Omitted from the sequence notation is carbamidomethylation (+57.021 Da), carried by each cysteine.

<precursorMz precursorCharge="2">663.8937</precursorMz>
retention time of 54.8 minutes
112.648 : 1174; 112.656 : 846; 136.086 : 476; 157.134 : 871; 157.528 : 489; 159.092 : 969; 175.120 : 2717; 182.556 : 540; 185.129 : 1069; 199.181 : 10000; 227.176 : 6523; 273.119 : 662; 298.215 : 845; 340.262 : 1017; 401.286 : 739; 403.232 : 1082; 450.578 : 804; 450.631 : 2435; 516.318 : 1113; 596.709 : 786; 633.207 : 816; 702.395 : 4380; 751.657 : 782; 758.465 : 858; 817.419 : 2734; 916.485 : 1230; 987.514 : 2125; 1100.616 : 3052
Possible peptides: {"LIIAVDWLLDR": "99%"}
Theoretical neutral mass: 1325.7707 Da
Precursor mass error: +1.6 ppm
Explained intensity: 79%
Cleavages seen: 8 of 10
Protein match: Excitatory amino acid transporter 3 (SLC1A1, P43005)
Location: 435-445
Species: Homo sapiens
Precursor neutral mass: 1325.773 Da
What each peak is: 157.134: int IA-CO, 159.092: W immonium, 175.120: y1, 185.129: int IA, 199.181: a2, 227.176: b2, 273.119: y2-NH3, 298.215: int IIA, 340.262: b3, 403.232: y3, 516.318: y4, 702.395: y5, 817.419: y6, 916.485: y7, 987.514: y8, 1100.616: y9

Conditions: Sample from Homo sapiens. The technique used to fragment the peptides was HCD.